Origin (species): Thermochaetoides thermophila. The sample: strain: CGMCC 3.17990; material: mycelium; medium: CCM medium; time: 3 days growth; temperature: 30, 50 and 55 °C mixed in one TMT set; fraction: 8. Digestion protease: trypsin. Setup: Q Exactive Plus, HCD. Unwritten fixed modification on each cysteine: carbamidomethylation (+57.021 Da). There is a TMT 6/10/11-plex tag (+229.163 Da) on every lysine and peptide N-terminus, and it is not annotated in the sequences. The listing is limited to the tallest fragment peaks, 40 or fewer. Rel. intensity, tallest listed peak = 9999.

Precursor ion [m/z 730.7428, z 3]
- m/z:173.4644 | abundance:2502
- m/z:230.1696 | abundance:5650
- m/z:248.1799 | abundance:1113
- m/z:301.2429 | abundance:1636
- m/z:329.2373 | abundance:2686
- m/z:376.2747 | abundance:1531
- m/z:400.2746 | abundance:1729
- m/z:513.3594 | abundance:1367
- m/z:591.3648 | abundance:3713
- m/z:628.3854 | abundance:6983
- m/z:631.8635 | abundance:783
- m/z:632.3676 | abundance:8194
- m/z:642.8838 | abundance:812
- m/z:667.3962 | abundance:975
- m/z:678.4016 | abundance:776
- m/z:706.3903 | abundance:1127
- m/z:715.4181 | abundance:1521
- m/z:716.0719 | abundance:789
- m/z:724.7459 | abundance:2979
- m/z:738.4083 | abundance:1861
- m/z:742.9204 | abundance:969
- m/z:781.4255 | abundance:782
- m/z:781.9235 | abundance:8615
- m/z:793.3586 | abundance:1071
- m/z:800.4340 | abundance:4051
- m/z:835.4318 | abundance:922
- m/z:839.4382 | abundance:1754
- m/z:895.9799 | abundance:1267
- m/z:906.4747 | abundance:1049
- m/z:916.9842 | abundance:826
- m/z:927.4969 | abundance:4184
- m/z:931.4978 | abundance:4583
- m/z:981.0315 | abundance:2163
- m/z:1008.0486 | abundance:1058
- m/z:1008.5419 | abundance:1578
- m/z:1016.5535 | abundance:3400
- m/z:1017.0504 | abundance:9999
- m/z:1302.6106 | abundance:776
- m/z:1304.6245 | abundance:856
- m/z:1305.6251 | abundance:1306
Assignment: VAIDSPDKAEDNTK (confidence 99%)
Modifications: only the fixed ones; Molecular formula: C86[13C]12H163N20[15N]3O32; Theoretical neutral mass: 2189.2148 Da; Matched intensity: 70%; Backbone bonds with an ion: 11 of 13; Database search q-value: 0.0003; Precursor neutral mass: 2189.207 Da; Residues whose order the peaks leave open: P6-D7, N12-T13
Assigned peaks:
- m/z:173.4644 | abundance:2502 | annotation:?
- m/z:230.1696 | abundance:5650 | annotation:intact tag
- m/z:248.1799 | abundance:1113 | annotation:?
- m/z:301.2429 | abundance:1636 | annotation:a1
- m/z:329.2373 | abundance:2686 | annotation:b1
- m/z:376.2747 | abundance:1531 | annotation:y1
- m/z:400.2746 | abundance:1729 | annotation:b2
- m/z:513.3594 | abundance:1367 | annotation:b3
- m/z:591.3648 | abundance:3713 | annotation:y3
- m/z:628.3854 | abundance:6983 | annotation:b4
- m/z:631.8635 | abundance:783 | annotation:?
- m/z:632.3676 | abundance:8194 | annotation:y7^2
- m/z:642.8838 | abundance:812 | annotation:b8^2
- m/z:667.3962 | abundance:975 | annotation:?
- m/z:678.4016 | abundance:776 | annotation:b9^2
- m/z:706.3903 | abundance:1127 | annotation:y4
- m/z:715.4181 | abundance:1521 | annotation:b5
- m/z:716.0719 | abundance:789 | annotation:?
- m/z:724.7459 | abundance:2979 | annotation:parent-18^3
- m/z:738.4083 | abundance:1861 | annotation:y9^2
- m/z:742.9204 | abundance:969 | annotation:b10^2
- m/z:781.4255 | abundance:782 | annotation:?
- m/z:781.9235 | abundance:8615 | annotation:y10^2
- m/z:793.3586 | abundance:1071 | annotation:?
- m/z:800.4340 | abundance:4051 | annotation:b11^2
- m/z:835.4318 | abundance:922 | annotation:y5
- m/z:839.4382 | abundance:1754 | annotation:y11^2
- m/z:895.9799 | abundance:1267 | annotation:y12^2
- m/z:906.4747 | abundance:1049 | annotation:y6
- m/z:916.9842 | abundance:826 | annotation:?
- m/z:927.4969 | abundance:4184 | annotation:b7
- m/z:931.4978 | abundance:4583 | annotation:y13^2
- m/z:981.0315 | abundance:2163 | annotation:?
- m/z:1008.0486 | abundance:1058 | annotation:?
- m/z:1008.5419 | abundance:1578 | annotation:?
- m/z:1016.5535 | abundance:3400 | annotation:?
- m/z:1017.0504 | abundance:9999 | annotation:?
- m/z:1302.6106 | abundance:776 | annotation:?
- m/z:1304.6245 | abundance:856 | annotation:?
- m/z:1305.6251 | abundance:1306 | annotation:?